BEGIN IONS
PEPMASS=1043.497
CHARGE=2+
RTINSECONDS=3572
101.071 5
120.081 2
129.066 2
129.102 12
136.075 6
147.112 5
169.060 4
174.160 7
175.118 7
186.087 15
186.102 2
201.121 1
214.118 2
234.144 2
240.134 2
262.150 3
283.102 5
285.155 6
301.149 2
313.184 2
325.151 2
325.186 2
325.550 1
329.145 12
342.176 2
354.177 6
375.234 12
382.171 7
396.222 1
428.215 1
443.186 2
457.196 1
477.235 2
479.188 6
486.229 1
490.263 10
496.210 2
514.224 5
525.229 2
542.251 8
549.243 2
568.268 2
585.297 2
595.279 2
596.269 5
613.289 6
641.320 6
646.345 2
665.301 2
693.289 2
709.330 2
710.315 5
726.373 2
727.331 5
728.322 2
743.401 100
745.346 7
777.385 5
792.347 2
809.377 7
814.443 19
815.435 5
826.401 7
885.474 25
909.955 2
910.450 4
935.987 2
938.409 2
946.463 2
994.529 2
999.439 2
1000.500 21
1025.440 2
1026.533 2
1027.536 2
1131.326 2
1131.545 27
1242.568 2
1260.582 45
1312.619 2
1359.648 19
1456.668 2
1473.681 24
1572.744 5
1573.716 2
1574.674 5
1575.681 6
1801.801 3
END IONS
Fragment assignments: imm(Q) = 101.071; b2-NH3 = 169.060; y1 = 175.118; b2 = 186.087; int LS = 201.121; int VN = 214.118; int AAP = 240.134; y2 = 262.150; b3 = 285.155; int VNV = 313.184; b4-NH3 = 325.151; int APGV = 325.186; int DVN = 329.145; b4 = 342.176; y3 = 375.234; b5-NH3 = 382.171; int DVNV = 428.215; a6 = 486.229; y4 = 490.263; b6-H2O = 496.210; b6 = 514.224; a7 = 585.297; b7-H2O = 595.279; b7-NH3 = 596.269; b7 = 613.289; y6 = 646.345; b8-H2O = 709.330; b8-NH3 = 710.315; y7-NH3 = 726.373; b8 = 727.331; y7 = 743.401; b9-NH3 = 809.377; y8 = 814.443; b9 = 826.401; y9 = 885.474; b10-NH3 = 938.409; y10 = 1000.500; y11 = 1131.545; y12-H2O = 1242.568; y12 = 1260.582; y13 = 1359.648; y14-NH3 = 1456.668; y14 = 1473.681; y15 = 1572.744
Possible sequences: {"GQVGGDVNVEMDAAPGVDLSR": "almost certain"}
Chemical formula: C85H140N26O33S; Calculated monoisotopic mass: 2084.9797 Da; Intensity explained: 75%; Bonds covered: 17 of 20; Protein's organism: Homo sapiens

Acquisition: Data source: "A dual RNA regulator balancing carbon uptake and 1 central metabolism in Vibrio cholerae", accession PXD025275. The sample under study is from Vibrio cholerae O1 biovar El Tor str. N16961. Sample details: material: cell lysate immunoprecipitate; genotype: wild type with SPA-tagged vcdP over-expression plasmid; treatment: anti-FLAG pull-down; medium: LB; time: mid-log phase. The proteins underwent trypsin digestion. The mass spectrometer used was Q Exactive Plus, with HCD as the fragmentation method.